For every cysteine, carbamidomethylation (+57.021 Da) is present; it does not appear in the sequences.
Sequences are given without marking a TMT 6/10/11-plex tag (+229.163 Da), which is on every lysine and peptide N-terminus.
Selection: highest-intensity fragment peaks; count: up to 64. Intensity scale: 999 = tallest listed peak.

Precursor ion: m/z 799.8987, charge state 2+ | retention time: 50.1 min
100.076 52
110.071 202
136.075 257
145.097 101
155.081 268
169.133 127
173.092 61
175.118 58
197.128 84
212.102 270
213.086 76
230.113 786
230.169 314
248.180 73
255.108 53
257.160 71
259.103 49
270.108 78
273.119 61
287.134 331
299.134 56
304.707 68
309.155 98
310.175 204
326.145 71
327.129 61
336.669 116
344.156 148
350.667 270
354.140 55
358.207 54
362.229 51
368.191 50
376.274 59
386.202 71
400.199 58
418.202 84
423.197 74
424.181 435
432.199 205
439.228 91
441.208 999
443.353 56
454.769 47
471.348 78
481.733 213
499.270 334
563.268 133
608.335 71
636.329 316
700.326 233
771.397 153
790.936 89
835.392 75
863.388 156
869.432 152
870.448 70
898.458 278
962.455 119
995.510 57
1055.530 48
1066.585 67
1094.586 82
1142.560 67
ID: M(ox)ADHYVPVPGGPN
Probability: 90%
Mods: oxidation on M1
Calculated monoisotopic mass: 1597.7762 Da
Error: +4.2 ppm
Matched intensity: 69%
Cleavages seen: 8 of 12
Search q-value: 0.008
From protein: Acetyl-CoA carboxylase 1 (Acaca, Q5SWU9)
Location: 170-182
Species: Mus musculus
Neutral mass: 1597.783 Da
Ions assigned:
441.208 y5+
230.113 y2+
424.181 y5-NH3+
499.270 b3-CH4SO+
287.134 y3+
636.329 b4-CH4SO+
230.169 whole tag
898.458 b6-CH4SO+
212.102 y2-H2O+
155.081 int(PG)
136.075 Imm-Y
700.326 b4+
481.733 b6++
110.071 Imm-H
863.388 b5+
344.156 y4+
563.268 b3+
169.133 int(VP-CO)
962.455 b6+
309.155 int(PGGP)
197.128 int(VP)
1094.586 b8-CH4SO+
270.108 y3-NH3+
213.086 y2-NH3+
835.392 a5+
326.145 y4-H2O+
327.129 y4-NH3+
400.199 int(HYV)
995.510 b7-CH4SO+

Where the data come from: Material from Mus musculus was analysed. The sample: material: CD4+ T cell blasts; extract: streptavidin affinity purification; mixed: p110δ-AviTag vs control pull-down, unstimulated vs TCR-stimulated. The peptides result from digestion with trypsin. Acquisition: HCD on Q Exactive Plus.